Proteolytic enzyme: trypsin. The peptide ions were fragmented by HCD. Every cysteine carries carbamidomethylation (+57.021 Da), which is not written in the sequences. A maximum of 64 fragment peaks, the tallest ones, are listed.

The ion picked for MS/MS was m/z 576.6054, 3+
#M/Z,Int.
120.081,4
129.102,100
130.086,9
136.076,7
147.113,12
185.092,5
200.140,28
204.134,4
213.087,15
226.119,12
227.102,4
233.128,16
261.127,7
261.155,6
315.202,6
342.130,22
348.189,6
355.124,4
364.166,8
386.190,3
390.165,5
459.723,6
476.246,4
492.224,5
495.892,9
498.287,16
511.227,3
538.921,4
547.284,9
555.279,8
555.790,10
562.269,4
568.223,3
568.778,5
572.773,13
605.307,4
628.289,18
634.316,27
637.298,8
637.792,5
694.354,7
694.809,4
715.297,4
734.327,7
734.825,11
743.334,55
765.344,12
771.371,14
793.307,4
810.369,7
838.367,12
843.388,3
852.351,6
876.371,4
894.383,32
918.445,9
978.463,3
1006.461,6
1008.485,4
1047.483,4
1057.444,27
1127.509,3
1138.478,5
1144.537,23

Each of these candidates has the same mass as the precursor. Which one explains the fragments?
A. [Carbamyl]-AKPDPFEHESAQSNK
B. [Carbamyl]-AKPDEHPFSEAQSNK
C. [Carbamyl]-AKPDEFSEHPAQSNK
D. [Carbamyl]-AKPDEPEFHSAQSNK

It is D, [Carbamyl]-AKPDEPEFHSAQSNK.

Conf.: almost certain
Peak assignments:
- y1 +K, 147.113
- y2 +N, 261.155
- y3 +S, 348.189
- y4 +Q, 476.246
- y5 +A, 547.284
- y6 +S, 634.316
- y7 +H, 771.371
- y7++, 386.190
- y8 +F, 918.445
- y8++, 459.723
- y9 +E, 1047.483
- y10 +P, 1144.537
- y10++, 572.773
- y11++ +E, 637.298
- y12++ +D, 694.809
- y13++ +P, 743.334
- y13+++, 495.892
- b7, 810.369
- b13++, 734.327
- y1-H2O, 129.102
- y1-NH3, 130.086
- y10-NH3, 1127.509
- y11-H2O++, 628.289
- y13-NH3++, 734.825
- b2-NH3, 226.119
- int(PDE), 342.130
- int(PEFH), 511.227
- int(PDEPE), 568.223
- int(PDEPEF), 715.297
- Imm-F, 120.081